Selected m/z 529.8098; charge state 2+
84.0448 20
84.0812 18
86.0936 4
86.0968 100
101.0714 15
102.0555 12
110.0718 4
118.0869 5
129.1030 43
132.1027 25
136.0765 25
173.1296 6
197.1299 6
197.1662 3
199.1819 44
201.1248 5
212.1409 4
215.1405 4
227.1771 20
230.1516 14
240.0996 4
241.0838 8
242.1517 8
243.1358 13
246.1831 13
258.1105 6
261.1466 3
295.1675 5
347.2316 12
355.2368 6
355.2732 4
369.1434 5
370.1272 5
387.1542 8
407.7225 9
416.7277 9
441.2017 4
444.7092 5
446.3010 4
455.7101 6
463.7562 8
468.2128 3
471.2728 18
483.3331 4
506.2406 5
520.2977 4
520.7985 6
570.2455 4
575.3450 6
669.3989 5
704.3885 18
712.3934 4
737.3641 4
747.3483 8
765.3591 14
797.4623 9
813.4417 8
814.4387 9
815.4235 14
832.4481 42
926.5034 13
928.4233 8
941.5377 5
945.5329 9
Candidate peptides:
- LLQEEVTKV, 99%
PTMs: none
Chemical formula: C47H83N11O16
Theoretical neutral mass: 1057.6019 Da
Precursor mass error: +2.9 ppm
Bonds covered: 8 of 8
Organism: Homo sapiens
Measured neutral mass: 1057.605 Da
Residues whose order the peaks leave open: none
What each peak is:
84.0448 20 imm E-H2O
84.0812 18 imm K-NH3
86.0936 4 unassigned
86.0968 100 imm L/I
101.0714 15 imm Q
102.0555 12 imm E
110.0718 4 unassigned
118.0869 5 y1
129.1030 43 unassigned
132.1027 25 unassigned
136.0765 25 unassigned
173.1296 6 internal-VT-CO
197.1299 6 unassigned
197.1662 3 unassigned
199.1819 44 a2
201.1248 5 internal-VT
212.1409 4 internal-TK-H2O
215.1405 4 y4-NH3^2
227.1771 20 b2
230.1516 14 internal-TK
240.0996 4 internal-QE-H2O
241.0838 8 unassigned
242.1517 8 internal-LQ
243.1358 13 unassigned
246.1831 13 y2
258.1105 6 internal-QE
261.1466 3 unassigned
295.1675 5 unassigned
347.2316 12 y3
355.2368 6 b3
355.2732 4 unassigned
369.1434 5 internal-QEE-H2O
370.1272 5 unassigned
387.1542 8 internal-QEE
407.7225 9 y7-H2O^2
416.7277 9 y7^2
441.2017 4 unassigned
444.7092 5 unassigned
446.3010 4 y4
455.7101 6 unassigned
463.7562 8 unassigned
468.2128 3 unassigned
471.2728 18 b8^2
483.3331 4 unassigned
506.2406 5 unassigned
520.2977 4 unassigned
520.7985 6 unassigned
570.2455 4 unassigned
575.3450 6 y5
669.3989 5 unassigned
704.3885 18 y6
712.3934 4 b6
737.3641 4 unassigned
747.3483 8 unassigned
765.3591 14 unassigned
797.4623 9 unassigned
813.4417 8 b7
814.4387 9 y7-H2O
815.4235 14 y7-NH3
832.4481 42 y7
926.5034 13 unassigned
928.4233 8 unassigned
941.5377 5 b8
945.5329 9 y8
Further peaks fit a co-eluting peptide: KILQADQEL (2+, m/z 529.30): y1 132.1027, y2 261.1466, b3 355.2732, b4 483.3331, b6 669.3989, b7 797.4623, b8 926.5034

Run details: Sample source (organism): Homo sapiens. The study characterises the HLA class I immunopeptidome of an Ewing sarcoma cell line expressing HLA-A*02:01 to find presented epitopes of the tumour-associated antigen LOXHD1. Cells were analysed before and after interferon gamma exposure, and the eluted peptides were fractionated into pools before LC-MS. The peptides under study were measured in the absence of a protease digestion step. Recorded with HCD fragmentation (instrument: Orbitrap Fusion).